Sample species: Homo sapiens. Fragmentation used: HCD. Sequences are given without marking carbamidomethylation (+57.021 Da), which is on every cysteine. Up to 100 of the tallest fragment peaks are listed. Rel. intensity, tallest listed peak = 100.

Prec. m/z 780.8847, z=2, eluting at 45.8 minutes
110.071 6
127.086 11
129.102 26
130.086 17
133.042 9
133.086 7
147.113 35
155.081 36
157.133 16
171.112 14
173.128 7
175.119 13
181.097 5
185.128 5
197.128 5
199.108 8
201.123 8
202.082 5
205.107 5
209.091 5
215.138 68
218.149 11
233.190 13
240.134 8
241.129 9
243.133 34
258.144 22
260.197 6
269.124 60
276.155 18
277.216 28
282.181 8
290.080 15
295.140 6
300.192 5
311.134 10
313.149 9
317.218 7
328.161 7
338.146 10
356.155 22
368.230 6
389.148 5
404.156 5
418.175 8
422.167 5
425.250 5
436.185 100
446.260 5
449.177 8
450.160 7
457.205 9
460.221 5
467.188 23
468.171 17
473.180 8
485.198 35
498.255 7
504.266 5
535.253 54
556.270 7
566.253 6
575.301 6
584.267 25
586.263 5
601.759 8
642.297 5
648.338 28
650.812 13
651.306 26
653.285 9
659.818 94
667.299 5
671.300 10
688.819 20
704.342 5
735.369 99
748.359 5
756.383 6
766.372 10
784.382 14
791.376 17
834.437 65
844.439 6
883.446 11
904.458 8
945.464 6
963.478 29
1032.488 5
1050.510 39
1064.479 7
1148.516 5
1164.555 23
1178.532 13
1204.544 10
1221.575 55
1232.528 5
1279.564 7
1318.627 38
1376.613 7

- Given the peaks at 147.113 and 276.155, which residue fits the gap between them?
  The peaks are 129.042 apart, matching glutamate (E) with residue mass 129.043.

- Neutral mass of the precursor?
  The value is 1559.755 Da, the product of (m/z − 1.00728) and 2.

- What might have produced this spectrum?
  LEPGNSEVSLVCEK
Chance of being right: 0.99
Runners-up: none in contention

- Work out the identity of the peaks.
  {"147.113": "y1", "276.155": "y2", "436.185": "y3", "535.253": "y4", "648.338": "y5", "735.369": "y6", "834.437": "y7", "963.478": "y8", "1050.510": "y9", "1164.555": "y10", "1221.575": "y11", "1318.627": "y12", "659.818": "y12(2+)", "243.133": "b2", "129.102": "y1-H2O", "130.086": "y1-NH3", "258.144": "y2-H2O", "418.175": "y3-H2O", "945.464": "y8-H2O", "1204.544": "y11-NH3", "650.812": "y12-H2O(2+)", "651.306": "y12-NH3(2+)", "215.138": "a2", "127.086": "int. PG-CO", "155.081": "int. PG", "173.128": "int. SL-CO", "201.123": "int. SL", "202.082": "int. NS", "269.124": "int. PGN", "282.181": "int. VSL-H2O", "290.080": "int. CE", "300.192": "int. VSL", "356.155": "int. PGNS", "389.148": "int. VCE", "460.221": "int. SLVC", "485.198": "int. PGNSE", "584.267": "int. PGNSEV", "133.042": "C(cam) immonium"}